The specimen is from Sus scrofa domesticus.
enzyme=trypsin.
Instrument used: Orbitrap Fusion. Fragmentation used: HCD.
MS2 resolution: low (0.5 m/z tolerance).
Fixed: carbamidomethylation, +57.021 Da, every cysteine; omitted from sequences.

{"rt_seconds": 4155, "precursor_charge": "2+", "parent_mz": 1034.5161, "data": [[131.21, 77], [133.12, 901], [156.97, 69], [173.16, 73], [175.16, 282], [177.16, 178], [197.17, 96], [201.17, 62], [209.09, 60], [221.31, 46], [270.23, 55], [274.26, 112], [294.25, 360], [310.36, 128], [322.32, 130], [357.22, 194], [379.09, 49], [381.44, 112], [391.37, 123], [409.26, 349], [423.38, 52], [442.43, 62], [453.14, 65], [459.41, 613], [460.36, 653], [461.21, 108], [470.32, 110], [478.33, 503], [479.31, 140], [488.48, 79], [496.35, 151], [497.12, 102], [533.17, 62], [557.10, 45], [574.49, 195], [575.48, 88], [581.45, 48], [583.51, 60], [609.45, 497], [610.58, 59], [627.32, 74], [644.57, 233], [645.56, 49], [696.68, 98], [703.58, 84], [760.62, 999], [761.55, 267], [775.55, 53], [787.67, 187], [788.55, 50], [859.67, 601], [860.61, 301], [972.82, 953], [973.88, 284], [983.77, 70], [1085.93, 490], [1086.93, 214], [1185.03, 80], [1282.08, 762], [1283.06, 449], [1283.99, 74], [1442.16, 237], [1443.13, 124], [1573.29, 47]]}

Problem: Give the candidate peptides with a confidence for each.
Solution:
1. (pyro)-QPLSSMCPVIIVGEDGQVR | 99%

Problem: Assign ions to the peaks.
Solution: 175.16 (y1), 274.26 (y2), 459.41 (y4), 574.49 (y5), 703.58 (y6), 760.62 (y7), 859.67 (y8), 972.82 (y9), 1085.93 (y10), 1185.03 (y11), 1282.08 (y12), 1442.16 (y13), 209.09 (b2), 322.32 (b3), 409.26 (b4), 496.35 (b5), 627.32 (b6), 787.67 (b7), 983.77 (b9), 442.43 (y4-NH3), 391.37 (b4-H2O), 609.45 (b6-H2O), 294.25 (a3), 381.44 (a4), 575.48 (y5 isotope), 761.55 (y7 isotope), 788.55 (b7 isotope), 860.61 (y8 isotope), 973.88 (y9 isotope), 1086.93 (y10 isotope), 1283.06 (y12 isotope), 1443.13 (y13 isotope)

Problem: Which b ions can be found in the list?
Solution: b2, b3, b4, b5, b6, b7 and b9.

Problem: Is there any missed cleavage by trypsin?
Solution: No.